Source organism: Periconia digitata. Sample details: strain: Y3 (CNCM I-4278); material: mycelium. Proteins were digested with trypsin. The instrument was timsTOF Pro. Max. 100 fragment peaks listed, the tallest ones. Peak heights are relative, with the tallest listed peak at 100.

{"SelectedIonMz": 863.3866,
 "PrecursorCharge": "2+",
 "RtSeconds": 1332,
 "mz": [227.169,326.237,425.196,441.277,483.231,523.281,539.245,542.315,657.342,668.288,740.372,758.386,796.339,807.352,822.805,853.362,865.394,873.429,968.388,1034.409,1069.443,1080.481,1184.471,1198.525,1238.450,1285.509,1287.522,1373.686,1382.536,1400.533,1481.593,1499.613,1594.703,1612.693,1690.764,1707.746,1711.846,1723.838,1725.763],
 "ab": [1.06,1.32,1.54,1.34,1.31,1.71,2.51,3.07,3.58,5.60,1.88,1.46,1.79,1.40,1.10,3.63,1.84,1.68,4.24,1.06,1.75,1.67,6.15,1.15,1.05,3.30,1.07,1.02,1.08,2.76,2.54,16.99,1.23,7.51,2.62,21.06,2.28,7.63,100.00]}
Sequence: LLVDTDTDGQEGGYDK - 99%
PTMs: none
Theoretical neutral mass: 1724.7741 Da
Matched intensity: 78%
Source protein: Uncharacterized protein (PDIGIT_LOCUS6237, A0A9W4XLS1)
Species: Periconia digitata
Neutral mass: 1724.759 Da
Order not shown by the fragments: Y14-K16
Fragment matches:
425.196	y3
539.245	y5
668.288	y6
796.339	y7
853.362	y8
968.388	y9
1069.443	y10
1184.471	y11
1285.509	y12
1400.533	y13
1499.613	y14
1612.693	y15
326.237	b3
441.277	b4
542.315	b5
657.342	b6
758.386	b7
873.429	b8
1382.536	y13-H2O
1481.593	y14-H2O
1594.703	y15-H2O
740.372	b7-H2O
1725.763	precursor